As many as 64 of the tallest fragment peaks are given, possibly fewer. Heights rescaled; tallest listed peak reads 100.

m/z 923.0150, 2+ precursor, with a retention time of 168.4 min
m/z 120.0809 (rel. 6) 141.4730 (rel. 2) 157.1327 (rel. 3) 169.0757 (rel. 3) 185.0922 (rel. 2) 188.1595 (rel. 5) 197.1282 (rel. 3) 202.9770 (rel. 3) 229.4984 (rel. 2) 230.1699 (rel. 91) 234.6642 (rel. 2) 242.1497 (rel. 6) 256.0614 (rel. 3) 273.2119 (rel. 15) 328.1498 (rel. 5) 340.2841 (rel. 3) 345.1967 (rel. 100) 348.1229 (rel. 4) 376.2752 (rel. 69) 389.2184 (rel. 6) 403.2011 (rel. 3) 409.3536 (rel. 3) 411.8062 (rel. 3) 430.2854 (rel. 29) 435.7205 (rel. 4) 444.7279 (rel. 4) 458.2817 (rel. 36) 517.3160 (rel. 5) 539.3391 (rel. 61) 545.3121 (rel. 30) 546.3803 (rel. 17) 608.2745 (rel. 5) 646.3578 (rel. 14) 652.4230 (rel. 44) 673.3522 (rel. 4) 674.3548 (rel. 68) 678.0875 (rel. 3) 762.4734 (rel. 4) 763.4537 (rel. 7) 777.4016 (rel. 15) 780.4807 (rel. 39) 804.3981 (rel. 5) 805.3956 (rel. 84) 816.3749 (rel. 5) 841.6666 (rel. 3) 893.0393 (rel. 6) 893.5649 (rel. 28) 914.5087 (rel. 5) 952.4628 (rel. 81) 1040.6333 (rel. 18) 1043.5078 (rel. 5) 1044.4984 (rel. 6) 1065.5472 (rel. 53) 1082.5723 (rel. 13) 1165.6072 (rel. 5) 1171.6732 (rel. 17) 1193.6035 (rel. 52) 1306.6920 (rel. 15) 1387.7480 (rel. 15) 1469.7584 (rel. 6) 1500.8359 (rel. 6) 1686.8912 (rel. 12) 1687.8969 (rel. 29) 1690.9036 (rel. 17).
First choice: (+229.16)-DISEMFLQIYK(+229.16)
Certainty: almost certain, 99%
Chemical formula: C80[13C]8H139N15[15N]2O23S | Calculated mass: 1844.0160 Da | Precursor error: -0.3 ppm | Explained intensity: 84% | From protein: Mucin-1 (MUC1, P15941) | Observed mass: 1844.015 Da | Residues whose order the peaks leave open: none
Fragment assignments:
  120.0809 immonium F
  230.1699 cleaved tag
  242.1497 internal LQ
  345.1967 b1
  348.1229 internal SEM
  376.2752 y1
  389.2184 internal FLQ
  430.2854 a2
  458.2817 b2
  517.3160 a3
  539.3391 y2
  545.3121 b3
  646.3578 a4
  652.4230 y3
  674.3548 b4
  762.4734 y4-18
  763.4537 y4-17
  777.4016 a5
  780.4807 y4
  805.3956 b5
  893.5649 y5
  914.5087 precursor-17^2
  952.4628 b6
  1040.6333 y6
  1065.5472 b7
  1165.6072 a8
  1171.6732 y7
  1193.6035 b8
  1306.6920 b9
  1387.7480 y9
  1469.7584 b10
  1500.8359 y10

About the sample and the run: Organism(s): Homo sapiens. Conditions of this sample: material: lung tissue; clinical group: never-smoker lung adenocarcinoma without EGFR or ALK alteration; extract: tryptic peptides, high-pH reversed-phase fraction, global proteome; fraction: 12. The enzyme used for digestion was trypsin. Tandem mass spectra were obtained on Q Exactive by means of HCD fragmentation.